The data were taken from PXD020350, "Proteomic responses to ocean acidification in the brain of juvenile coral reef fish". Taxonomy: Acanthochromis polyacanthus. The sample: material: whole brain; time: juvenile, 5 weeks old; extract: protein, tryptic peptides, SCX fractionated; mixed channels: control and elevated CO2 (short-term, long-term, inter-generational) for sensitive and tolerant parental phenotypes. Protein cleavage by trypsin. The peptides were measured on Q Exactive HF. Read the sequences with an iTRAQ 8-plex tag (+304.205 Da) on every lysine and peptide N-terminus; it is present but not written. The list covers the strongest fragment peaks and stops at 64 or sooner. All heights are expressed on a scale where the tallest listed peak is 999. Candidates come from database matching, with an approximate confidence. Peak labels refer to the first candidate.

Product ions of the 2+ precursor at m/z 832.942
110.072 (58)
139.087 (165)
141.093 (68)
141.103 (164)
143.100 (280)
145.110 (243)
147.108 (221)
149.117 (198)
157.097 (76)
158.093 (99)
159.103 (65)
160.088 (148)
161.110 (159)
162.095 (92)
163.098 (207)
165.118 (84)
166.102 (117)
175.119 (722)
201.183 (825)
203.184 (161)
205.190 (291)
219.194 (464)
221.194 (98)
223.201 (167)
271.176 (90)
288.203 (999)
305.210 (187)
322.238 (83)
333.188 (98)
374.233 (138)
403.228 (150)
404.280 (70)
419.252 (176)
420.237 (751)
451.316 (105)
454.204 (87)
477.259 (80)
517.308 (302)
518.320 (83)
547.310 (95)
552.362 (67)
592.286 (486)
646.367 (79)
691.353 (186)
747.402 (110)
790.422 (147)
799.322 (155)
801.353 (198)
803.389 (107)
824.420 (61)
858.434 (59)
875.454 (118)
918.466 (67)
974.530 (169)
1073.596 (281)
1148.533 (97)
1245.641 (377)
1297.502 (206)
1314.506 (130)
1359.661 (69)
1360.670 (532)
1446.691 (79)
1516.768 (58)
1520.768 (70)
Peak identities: 158.093 [y1-NH3], 175.119 [y1], 271.176 [y2-NH3], 288.203 [y2], 305.210 [intact tag], 420.237 [b1], 477.259 [b2], 517.308 [y5], 592.286 [b3], 691.353 [b4], 747.402 [y7], 790.422 [b5], 824.420 [prec-NH3^2], 858.434 [y8-NH3], 875.454 [y8], 974.530 [y9], 1073.596 [y10], 1245.641 [y12], 1359.661 [b11-H2O]
Call: DGDVVQTEGATLR 99%
Chemical formula: C62[13C]7H117N20[15N]O26 | Matched intensity: 42% | Protein match: Endoribonuclease LACTB2 (A0A3Q1FAU3) | Measured neutral mass: 1663.869 Da | Residues the ladder does not order: T7-E8, G9-T11